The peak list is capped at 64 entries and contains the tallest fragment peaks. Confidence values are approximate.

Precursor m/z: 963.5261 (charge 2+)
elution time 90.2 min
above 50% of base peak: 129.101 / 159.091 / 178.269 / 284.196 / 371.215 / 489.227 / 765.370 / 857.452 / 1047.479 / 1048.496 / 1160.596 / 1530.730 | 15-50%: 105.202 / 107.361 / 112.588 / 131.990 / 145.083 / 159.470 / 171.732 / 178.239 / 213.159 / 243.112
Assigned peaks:
1047.479 y8
857.452 y15(2+)
213.159 b2 +VL
284.196 b3 +A
Match: VLAIGQALIHENYTVER [60%] / anything else [40%]
Neutral mass: 1925.038 Da

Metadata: Experimental condition: organism: Saccharomyces cerevisiae. The protease here was trypsin. Peptide fragmentation: HCD.